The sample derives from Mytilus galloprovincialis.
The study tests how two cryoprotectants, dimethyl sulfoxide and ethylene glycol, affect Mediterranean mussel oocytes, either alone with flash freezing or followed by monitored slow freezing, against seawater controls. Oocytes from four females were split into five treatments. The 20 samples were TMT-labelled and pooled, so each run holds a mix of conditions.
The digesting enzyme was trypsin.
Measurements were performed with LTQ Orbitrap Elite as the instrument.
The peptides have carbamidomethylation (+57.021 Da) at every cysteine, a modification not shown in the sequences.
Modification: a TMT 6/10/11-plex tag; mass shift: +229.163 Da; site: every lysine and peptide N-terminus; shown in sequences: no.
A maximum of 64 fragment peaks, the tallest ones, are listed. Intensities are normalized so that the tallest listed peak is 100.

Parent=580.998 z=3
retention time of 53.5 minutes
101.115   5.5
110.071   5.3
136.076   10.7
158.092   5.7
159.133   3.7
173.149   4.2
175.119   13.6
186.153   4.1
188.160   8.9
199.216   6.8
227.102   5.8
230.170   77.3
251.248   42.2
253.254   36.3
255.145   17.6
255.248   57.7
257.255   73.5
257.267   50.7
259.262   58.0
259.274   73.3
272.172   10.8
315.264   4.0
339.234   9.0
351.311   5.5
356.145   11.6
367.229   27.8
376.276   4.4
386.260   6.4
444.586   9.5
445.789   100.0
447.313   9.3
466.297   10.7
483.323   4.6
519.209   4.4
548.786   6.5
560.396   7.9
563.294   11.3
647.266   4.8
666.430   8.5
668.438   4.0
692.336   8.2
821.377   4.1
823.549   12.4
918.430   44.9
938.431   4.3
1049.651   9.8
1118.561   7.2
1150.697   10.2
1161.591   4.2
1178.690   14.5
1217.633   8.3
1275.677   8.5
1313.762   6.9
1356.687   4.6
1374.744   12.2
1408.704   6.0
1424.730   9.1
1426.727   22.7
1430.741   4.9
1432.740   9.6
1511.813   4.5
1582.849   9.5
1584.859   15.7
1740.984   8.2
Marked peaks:
ion	m/z
immonium H	110.071
immonium Y	136.076
y1-NH3	158.092
y1	175.119
tag ion	230.170
y2-NH3	255.145
y2	272.172
a1	339.234
int PEE	356.145
b1	367.229
b2	466.297
int PEEY	519.209
y4	563.294
int PEEYQ	647.266
y5	692.336
y6	821.377
b3	823.549
y7	918.430
b5	1049.651
a6	1150.697
b6	1178.690
y8	1275.677
p	1740.984
Assignment: HVKPEEYQPR, 0.99
Elemental formula: C73[13C]8H127N19[15N]2O21 | Calculated mass: 1739.9724 Da | Backbone bonds with an ion: 8 of 9 | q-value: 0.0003